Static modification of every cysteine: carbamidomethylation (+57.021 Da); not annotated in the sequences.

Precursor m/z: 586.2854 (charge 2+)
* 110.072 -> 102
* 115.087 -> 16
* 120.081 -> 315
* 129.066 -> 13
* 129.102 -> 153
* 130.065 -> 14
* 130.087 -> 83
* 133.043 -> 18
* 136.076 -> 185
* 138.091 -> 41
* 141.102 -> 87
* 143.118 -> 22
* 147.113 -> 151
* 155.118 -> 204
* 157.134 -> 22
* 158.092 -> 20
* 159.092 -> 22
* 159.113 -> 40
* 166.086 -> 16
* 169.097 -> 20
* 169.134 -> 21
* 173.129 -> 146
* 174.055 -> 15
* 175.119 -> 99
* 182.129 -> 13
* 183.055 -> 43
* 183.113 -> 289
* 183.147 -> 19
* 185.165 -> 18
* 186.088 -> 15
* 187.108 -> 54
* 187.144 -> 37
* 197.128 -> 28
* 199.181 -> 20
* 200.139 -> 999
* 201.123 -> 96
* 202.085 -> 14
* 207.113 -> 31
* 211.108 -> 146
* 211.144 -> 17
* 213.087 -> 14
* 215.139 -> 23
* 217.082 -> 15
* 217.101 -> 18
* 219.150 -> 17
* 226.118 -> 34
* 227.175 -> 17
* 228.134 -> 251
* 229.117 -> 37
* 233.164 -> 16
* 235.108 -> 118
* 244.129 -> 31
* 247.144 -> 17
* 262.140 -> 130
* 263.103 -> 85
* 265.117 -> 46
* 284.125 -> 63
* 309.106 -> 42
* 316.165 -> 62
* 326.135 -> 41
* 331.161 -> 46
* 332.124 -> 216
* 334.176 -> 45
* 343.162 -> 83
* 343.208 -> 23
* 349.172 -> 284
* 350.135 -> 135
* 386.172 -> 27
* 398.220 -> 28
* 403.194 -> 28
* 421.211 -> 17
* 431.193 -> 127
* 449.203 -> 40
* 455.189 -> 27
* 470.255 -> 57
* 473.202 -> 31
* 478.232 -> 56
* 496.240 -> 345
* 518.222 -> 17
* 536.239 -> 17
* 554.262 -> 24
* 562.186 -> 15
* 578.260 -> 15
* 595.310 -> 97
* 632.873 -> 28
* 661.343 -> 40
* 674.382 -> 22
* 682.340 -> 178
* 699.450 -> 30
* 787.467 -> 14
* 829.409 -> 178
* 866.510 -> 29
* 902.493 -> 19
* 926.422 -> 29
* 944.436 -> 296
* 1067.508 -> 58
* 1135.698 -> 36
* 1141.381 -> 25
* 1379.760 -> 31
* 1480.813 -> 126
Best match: NLDFSVFSDK
Probability: 99%
Modified residues: none
Calculated monoisotopic mass: 1170.5557 Da
Error: +0.5 ppm
Intensity explained: 64%
Bonds covered: 8 of 9
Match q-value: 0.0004
Neutral mass: 1170.556 Da
Residues whose order the peaks leave open: N1-L2
Peak identities:
120.081	Imm-F
129.102	y1-H2O
130.087	y1-NH3
147.113	y1
159.113	internal SV-CO
169.097	internal SV-H2O
187.108	internal SV
200.139	a2
201.123	internal LD-CO
207.113	internal FS-CO
211.108	b2-NH3
219.150	internal VF-CO
228.134	b2
229.117	internal LD
235.108	internal FS
244.129	y2-H2O
247.144	internal VF
262.140	y2
263.103	internal DF
316.165	internal FSV-H2O
326.135	b3-NH3
331.161	y3-H2O
332.124	internal DFS-H2O
334.176	internal FSV
343.162	b3
349.172	y3
350.135	internal DFS
421.211	internal SVFS
449.203	internal DFSV
473.202	b4-NH3
478.232	y4-H2O
496.240	y4
595.310	y5
682.340	y6
829.409	y7
926.422	y8-H2O
944.436	y8

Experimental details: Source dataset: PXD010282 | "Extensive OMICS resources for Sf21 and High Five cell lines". The study's record names Spodoptera frugiperda and Trichoplusia ni. The sample: strain: Sf21; material: cells; extract: tryptic peptides, high pH reversed-phase prefractionated; method: MaxQuant Andromeda peak list, HCD FTMS. The proteins had been digested by trypsin. Where isotope peaks gave a fragment's charge, it was converted to its singly charged m/z.